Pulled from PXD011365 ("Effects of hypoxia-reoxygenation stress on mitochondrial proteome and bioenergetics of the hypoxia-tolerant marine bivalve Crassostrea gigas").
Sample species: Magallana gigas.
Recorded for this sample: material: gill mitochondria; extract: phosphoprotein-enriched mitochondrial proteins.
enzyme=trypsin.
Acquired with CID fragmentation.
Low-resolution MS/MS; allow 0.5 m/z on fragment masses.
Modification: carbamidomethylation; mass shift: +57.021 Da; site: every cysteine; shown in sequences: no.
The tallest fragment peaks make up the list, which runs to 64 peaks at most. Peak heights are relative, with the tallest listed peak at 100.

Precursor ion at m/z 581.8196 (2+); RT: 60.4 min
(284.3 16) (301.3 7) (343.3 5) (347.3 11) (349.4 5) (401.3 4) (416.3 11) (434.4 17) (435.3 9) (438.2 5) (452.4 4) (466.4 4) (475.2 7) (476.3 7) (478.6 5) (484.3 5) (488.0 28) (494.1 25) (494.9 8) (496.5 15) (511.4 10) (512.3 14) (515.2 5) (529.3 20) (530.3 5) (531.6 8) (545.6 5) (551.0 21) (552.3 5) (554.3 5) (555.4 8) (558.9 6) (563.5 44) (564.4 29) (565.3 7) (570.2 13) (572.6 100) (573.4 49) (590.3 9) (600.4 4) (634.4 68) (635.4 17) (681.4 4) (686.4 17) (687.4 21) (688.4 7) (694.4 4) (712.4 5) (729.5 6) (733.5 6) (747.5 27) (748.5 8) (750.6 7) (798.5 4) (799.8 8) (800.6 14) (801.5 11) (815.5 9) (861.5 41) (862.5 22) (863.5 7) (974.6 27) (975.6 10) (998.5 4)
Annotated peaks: 284.3 is b_3-H2O, 347.3 is y_3, 416.3 is b_4, 434.4 is y_4, 488.0 is y_9^2+, 511.4 is b_5-H2O, 512.3 is b_5-NH3, 529.3 is b_5, 530.3 is b_5 M+1, 531.6 is y_10^2+, 563.5 is y_5, 572.6 is p-H2O^2+, 600.4 is b_6, 634.4 is y_6, 635.4 is y_6 M+1, 712.4 is b_7-NH3, 747.5 is y_7, 748.5 is y_7 M+1, 798.5 is b_8-H2O, 861.5 is y_8, 862.5 is y_8 M+1, 974.6 is y_9, 975.6 is y_9 M+1, 998.5 is b_10-H2O
Potential peptides:
1. TSLNLAESSIK | 0.99
Mods: none; Elemental formula: C49H87N13O19; Calculated mass: 1161.6241 Da; Explained intensity: 57%; Bond coverage: 8 of 10; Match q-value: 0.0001; Residues whose order the peaks leave open: S9-K11